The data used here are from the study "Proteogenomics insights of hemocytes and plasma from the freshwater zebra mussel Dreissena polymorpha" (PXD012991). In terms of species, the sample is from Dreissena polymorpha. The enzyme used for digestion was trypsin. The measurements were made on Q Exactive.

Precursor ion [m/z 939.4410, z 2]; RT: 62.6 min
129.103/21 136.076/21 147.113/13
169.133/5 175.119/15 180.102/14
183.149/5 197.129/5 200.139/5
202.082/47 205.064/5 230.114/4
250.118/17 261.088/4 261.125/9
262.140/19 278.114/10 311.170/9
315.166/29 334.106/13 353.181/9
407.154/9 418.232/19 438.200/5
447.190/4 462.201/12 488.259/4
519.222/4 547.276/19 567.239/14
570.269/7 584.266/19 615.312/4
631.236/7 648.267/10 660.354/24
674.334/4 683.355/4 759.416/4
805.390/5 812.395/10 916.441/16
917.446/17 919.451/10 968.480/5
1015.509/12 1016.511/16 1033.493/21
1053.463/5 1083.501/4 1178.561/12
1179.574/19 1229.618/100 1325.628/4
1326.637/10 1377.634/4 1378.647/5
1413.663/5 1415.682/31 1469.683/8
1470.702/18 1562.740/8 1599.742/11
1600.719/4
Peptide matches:
- SNLM(+15.99)GEPVNC(+57.02)VLEGVDK selected as M+1 - fairly confident, 90%
Modifications: oxidation on M4 and carbamidomethylation on C10
Formula: C77H129N21O29S2
Calculated mass: 1875.8706 Da
Bond coverage: 13 of 16
Neutral mass: 1876.867 Da (M+1 peak)
Peaks accounted for: 147.113 y1 +K, 262.140 y2 +D, 418.232 y4 +GV, 547.276 y5 +E, 660.354 y6 +L, 759.416 y7 +V, 919.451 y8 +C(+57.02), 1033.493 y9 +N, 1229.618 y11 +PV, 615.312 y11^2, 1415.682 y13 +GE, 202.082 b2 +SN, 315.166 b3 +L, 462.201 b4 +M(+15.99), 519.222 b5 +G, 648.267 b6 +E, 129.103 y1-H2O, 584.266 b6-CH4SO, 631.236 b6-NH3, 169.133 internal-PV-CO, 197.129 internal-PV, 205.064 internal-M(+15.99)G, 261.125 internal-LM(+15.99), 311.170 internal-PVN, 334.106 internal-M(+15.99)GE, 447.190 internal-LM(+15.99)GE, 570.269 internal-PVNC(+57.02)V, 683.355 internal-PVNC(+57.02)VL